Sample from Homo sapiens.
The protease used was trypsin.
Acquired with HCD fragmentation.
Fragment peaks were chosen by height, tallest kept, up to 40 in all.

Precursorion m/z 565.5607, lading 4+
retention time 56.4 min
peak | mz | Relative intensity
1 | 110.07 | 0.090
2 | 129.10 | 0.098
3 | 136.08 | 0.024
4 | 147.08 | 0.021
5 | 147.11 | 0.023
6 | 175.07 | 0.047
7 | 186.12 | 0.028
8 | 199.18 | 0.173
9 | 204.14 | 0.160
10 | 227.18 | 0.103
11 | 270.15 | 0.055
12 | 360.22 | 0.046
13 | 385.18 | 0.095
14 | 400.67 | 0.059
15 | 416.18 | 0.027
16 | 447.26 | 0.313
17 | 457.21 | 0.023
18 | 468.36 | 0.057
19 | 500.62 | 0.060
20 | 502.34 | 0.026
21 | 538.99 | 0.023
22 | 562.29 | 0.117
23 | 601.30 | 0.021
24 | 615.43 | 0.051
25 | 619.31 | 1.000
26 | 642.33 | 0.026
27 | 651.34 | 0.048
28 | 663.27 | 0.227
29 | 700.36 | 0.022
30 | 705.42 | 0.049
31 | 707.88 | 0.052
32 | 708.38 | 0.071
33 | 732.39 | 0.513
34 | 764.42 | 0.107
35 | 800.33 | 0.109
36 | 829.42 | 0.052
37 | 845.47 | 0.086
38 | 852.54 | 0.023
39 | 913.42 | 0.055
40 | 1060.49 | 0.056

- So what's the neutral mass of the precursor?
  2258.214 Da, where the mass equals 4 times (m/z − 1.00728).

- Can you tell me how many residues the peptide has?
  20 amino acid residues.

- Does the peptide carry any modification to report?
  Yes. Modification(s): acetylation on the N-terminus.

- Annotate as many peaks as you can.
  147.11 = y_1 +K; 204.14 = y_2 +G; 360.22 = y_4 +GV; 447.26 = y_5 +S; 562.29 = y_6 +D; 619.31 = y_7 +G; 732.39 = y_8 +I; 845.47 = y_9 +I; 385.18 = b_3 +[Acetyl]-ARD; 663.27 = b_5 +YD; 800.33 = b_6 +H; 400.67 = b_6++; 913.42 = b_7 +L; 457.21 = b_7++; 1060.49 = b_8 +F; 651.34 = b_10++ +KL; 707.88 = b_11++ +L; 764.42 = b_12++ +I; 129.10 = y_1-H2O; 186.12 = y_2-H2O; 601.30 = y_7-H2O; 642.33 = b_10-H2O++; 199.18 = int. LL-CO; 227.18 = int. LL; 468.36 = int. KLLI; 502.34 = int. LFKL; 110.07 = imm H; 136.08 = imm Y; 708.38 = b_11++ isotope

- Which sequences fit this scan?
  [Acetyl]-ARDYDHLFKLLIIGDSGVGK (prob. 99%)

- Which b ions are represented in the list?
  b3, b5, b6, b7, b8, b10, b11 and b12.

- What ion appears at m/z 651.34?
  m/z 651.34 is b_10++: the first 10 residues (ARDYDHLFKL), charge 2+.